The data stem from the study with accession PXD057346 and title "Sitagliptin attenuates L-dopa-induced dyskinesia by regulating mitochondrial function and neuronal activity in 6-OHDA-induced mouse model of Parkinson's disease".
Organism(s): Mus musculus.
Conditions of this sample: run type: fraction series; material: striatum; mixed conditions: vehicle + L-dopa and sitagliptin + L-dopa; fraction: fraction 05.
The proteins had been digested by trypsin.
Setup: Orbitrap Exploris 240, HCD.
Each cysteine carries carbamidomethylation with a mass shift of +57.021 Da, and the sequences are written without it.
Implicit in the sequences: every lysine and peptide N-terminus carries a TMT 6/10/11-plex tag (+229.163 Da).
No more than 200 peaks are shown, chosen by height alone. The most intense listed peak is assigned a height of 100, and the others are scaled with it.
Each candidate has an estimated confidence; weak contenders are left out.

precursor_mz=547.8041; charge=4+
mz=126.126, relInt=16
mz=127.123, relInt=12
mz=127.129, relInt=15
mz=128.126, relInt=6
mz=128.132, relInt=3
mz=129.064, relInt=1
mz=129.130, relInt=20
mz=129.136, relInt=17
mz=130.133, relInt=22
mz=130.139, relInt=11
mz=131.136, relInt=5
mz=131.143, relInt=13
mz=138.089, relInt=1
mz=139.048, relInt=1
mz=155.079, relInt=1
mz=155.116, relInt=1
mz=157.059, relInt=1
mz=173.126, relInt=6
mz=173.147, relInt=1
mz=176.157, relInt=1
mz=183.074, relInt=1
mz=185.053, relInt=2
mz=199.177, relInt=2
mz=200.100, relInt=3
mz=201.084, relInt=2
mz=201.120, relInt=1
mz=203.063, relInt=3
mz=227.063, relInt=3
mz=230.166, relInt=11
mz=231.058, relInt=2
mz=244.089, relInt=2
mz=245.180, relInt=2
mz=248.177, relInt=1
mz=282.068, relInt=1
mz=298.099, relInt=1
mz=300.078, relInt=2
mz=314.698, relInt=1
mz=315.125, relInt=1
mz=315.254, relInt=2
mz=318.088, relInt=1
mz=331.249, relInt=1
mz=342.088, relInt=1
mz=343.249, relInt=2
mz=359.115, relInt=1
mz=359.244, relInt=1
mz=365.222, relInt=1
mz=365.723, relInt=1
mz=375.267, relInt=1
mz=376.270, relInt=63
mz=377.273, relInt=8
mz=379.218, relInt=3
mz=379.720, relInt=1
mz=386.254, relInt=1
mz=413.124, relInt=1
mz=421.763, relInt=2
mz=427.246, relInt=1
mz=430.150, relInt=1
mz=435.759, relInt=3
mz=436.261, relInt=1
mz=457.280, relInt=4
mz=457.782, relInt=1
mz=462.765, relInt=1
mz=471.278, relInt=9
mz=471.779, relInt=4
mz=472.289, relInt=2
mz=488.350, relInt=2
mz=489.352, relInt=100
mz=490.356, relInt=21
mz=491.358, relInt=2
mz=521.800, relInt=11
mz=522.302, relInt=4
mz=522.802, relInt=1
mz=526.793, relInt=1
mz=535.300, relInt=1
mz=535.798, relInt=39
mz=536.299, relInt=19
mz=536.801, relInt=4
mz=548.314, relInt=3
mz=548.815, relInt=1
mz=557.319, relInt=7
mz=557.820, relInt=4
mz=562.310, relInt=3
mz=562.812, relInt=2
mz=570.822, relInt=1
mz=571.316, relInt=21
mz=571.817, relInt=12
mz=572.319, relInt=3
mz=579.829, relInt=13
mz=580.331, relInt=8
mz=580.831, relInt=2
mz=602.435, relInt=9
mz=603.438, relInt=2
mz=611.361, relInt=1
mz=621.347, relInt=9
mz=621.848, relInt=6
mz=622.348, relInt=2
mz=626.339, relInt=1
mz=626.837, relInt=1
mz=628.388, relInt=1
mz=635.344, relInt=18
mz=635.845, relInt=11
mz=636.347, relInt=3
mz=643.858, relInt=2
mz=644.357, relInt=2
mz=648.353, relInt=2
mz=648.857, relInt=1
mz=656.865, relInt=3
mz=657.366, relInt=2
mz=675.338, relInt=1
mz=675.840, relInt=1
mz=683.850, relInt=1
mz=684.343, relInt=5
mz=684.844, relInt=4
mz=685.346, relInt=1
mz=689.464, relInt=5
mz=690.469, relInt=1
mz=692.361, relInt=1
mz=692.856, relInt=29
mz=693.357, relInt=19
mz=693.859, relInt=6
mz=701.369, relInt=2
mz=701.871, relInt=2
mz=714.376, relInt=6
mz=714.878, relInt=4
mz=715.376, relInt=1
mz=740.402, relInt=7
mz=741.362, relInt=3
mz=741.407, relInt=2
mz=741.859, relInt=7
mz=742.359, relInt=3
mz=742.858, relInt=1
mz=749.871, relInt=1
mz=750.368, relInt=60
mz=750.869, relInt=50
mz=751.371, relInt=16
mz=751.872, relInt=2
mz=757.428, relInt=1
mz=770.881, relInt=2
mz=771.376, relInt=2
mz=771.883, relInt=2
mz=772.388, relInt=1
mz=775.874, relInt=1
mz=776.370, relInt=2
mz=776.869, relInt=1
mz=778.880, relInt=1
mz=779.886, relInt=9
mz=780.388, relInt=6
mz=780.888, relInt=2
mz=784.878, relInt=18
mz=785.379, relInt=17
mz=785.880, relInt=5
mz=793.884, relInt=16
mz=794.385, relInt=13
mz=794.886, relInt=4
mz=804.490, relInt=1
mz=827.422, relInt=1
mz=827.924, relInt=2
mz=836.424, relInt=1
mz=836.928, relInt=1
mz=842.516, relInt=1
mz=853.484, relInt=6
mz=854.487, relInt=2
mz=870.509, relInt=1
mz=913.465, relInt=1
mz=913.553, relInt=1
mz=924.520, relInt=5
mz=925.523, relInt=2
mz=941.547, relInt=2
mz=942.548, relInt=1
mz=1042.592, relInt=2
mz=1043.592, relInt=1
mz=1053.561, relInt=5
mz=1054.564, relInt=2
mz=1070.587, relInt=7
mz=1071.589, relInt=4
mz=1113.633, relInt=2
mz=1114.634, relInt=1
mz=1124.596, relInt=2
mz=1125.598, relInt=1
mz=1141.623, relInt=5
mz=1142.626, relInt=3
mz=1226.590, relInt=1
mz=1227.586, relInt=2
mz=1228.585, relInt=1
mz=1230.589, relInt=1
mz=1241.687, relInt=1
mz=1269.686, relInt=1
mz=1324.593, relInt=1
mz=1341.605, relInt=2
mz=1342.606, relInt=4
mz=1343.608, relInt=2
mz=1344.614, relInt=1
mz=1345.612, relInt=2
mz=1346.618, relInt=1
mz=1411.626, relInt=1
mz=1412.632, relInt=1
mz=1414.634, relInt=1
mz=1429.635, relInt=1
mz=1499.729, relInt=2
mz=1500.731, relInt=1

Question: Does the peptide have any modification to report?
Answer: Nope.

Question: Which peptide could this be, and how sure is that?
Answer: IERELAEAQDDSILK (prob. 0.99)

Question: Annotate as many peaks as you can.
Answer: 489.35 = y2; 376.27 = y1; 750.37 = b11++; 750.87 = b11++ isotope; 535.80 = b7++; 692.86 = b10++; 130.13 = reporter ion; 571.32 = b8++; 490.36 = y2 isotope; 129.13 = reporter ion; 693.36 = b10++ isotope; 536.30 = b7++ isotope; 784.88 = b12-H2O++; 635.34 = b9++; 785.38 = b12-H2O++ isotope; 129.14 = reporter ion; 793.88 = b12++; 126.13 = reporter ion; 751.37 = b11++ 2nd isotope; 127.13 = reporter ion; 794.39 = b12++ isotope; 131.14 = reporter ion; 127.12 = reporter ion; 571.82 = b8++ isotope; 635.85 = b9++ isotope; 130.14 = reporter ion; 230.17 = tag ion; 602.44 = y3; 471.28 = b6++; 377.27 = y1 isotope; 1070.59 = b7; 740.40 = b4-NH3; 741.86 = b11-NH3++; 128.13 = reporter ion; 173.13 = int(SI-CO); 693.86 = b10++ 2nd isotope; 853.48 = b5-NH3; 684.34 = b10-NH3++; 924.52 = b6-NH3; 785.88 = b12-H2O++ 2nd isotope; 131.14 = reporter ion; 689.46 = y4; 1141.62 = b8; 1053.56 = b7-NH3; 684.84 = b10-NH3++ isotope; 536.80 = b7++ 2nd isotope; 794.89 = b12++ 2nd isotope; 471.78 = b6++ isotope; 1071.59 = b7 isotope; 742.36 = b11-NH3++ isotope; 741.36 = b11-H2O++; 379.22 = b4++; 636.35 = b9++ 2nd isotope; 1142.63 = b8 isotope; 435.76 = b5++; 128.13 = reporter ion; 572.32 = b8++ 2nd isotope; 200.10 = int(AQ); 562.31 = b8-H2O++; 203.06 = int(DS); 1042.59 = a7; 1499.73 = b11; 1054.56 = b7-NH3 isotope; 603.44 = y3 isotope; 231.06 = int(DD); 941.55 = b6; 245.18 = y2++; 854.49 = b5-NH3 isotope; 472.29 = b2; 185.05 = int(DS-H2O); 300.08 = int(DDS-H2O); 925.52 = b6-NH3 isotope; 1124.60 = b8-NH3; 343.25 = b1; 562.81 = b8-H2O++ isotope; 491.36 = y2 2nd isotope; 244.09 = int(QD); 751.87 = b11++ 3rd isotope; 741.41 = b4-NH3 isotope; 1113.63 = a8; 201.08 = int(AE); 315.25 = a1; 683.85 = b10-H2O++; 690.47 = y4 isotope; 1500.73 = b11 isotope; 427.25 = b5-NH3++; 870.51 = b5; 359.12 = int(QDD); 436.26 = b5++ isotope; 183.07 = int(AE-H2O); 379.72 = b4++ isotope; 359.24 = y1-NH3; 314.70 = b3++; 942.55 = b6 isotope; 611.36 = b3-NH3; 318.09 = int(DDS); 757.43 = b4; 1043.59 = a7 isotope; 842.52 = a5; 742.86 = b11-NH3++ 2nd isotope; 201.12 = int(SI); 462.77 = b6-NH3++; 526.79 = b7-H2O++; 1125.60 = b8-NH3 isotope; 685.35 = b10-NH3++ 2nd isotope; 1114.63 = a8 isotope; 626.84 = b9-H2O++ isotope; 804.49 = y5; 1241.69 = a9; 913.55 = a6; 628.39 = b3; 626.34 = b9-H2O++; 1269.69 = b9; 315.13 = int(AQD); 430.15 = int(AQDD)

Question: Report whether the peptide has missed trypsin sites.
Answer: 1, C-terminal to R3.

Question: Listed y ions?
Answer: y1, y2, y3, y4 and y5.

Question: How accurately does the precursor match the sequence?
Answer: Calculated m/z 547.8111 implies an error of -12.8 ppm.

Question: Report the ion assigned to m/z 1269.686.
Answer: The peak at m/z 1269.686 is the ion b9, which here means the first 9 residues (IERELAEAQ), charge 1+.